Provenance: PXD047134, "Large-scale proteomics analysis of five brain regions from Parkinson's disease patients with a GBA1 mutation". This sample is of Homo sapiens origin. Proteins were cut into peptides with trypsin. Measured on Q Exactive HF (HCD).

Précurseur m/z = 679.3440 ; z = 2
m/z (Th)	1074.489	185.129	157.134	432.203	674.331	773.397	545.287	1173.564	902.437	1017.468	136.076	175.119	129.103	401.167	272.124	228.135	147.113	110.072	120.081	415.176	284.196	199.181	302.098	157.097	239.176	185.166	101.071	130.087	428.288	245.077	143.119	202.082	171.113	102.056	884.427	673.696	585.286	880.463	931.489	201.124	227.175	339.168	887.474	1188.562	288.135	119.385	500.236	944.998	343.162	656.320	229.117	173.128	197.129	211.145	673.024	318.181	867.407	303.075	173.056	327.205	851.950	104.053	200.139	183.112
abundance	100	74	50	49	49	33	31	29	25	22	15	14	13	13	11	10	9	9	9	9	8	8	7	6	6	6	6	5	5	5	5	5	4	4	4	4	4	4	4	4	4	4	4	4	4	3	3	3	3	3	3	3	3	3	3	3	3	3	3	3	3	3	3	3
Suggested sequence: ALVGDEVELPC[+57.0215]R - 99%
Modifications: carbamidomethylation on C11 | Error: +2.0 ppm | Bonds covered: 9 of 11 | Protein: Myelin-oligodendrocyte glycoprotein (MOG, Q16653) | Residues: 43-54 | Protein's organism: Homo sapiens | Residues whose order the peaks leave open: A1-L2, P10-C11
Annotated peaks: 102.06 (immonium E), 129.10 (internal VG-CO), 157.10 (internal VG), 157.13 (a2), 173.06 (internal GD), 175.12 (y1), 185.13 (b2), 201.12 (internal EV-CO), 211.15 (internal LP), 229.12 (internal EV), 245.08 (internal DE), 272.12 (internal VGD), 284.20 (b3), 302.10 (internal GDE), 401.17 (internal VGDE), 415.18 (y3-NH3), 432.20 (y3), 500.24 (y8-H2O++), 545.29 (y4), 585.29 (b6), 656.32 (y5-H2O), 674.33 (y5), 773.40 (y6), 884.43 (y7-H2O), 902.44 (y7), 1017.47 (y8), 1074.49 (y9), 1173.56 (y10)